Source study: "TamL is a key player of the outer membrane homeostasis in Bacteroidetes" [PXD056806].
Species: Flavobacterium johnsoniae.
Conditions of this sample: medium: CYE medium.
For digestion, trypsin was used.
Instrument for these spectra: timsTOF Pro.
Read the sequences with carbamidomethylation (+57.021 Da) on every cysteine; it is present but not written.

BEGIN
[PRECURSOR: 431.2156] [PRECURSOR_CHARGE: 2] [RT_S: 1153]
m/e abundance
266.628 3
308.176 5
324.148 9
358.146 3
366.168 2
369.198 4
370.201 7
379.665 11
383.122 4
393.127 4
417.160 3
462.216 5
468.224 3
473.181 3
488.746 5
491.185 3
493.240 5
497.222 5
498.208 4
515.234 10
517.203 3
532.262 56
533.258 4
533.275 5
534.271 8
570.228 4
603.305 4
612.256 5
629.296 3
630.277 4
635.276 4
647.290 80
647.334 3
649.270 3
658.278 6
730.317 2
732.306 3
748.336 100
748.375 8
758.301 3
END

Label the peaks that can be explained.
369.198 (y3) | 532.262 (y4) | 647.290 (y5) | 324.148 (y5++) | 748.336 (y6) | 515.234 (y4-NH3) | 517.203 (int(TDYH))

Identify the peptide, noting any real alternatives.
- LTDYHGR [99%]

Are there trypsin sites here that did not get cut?
None.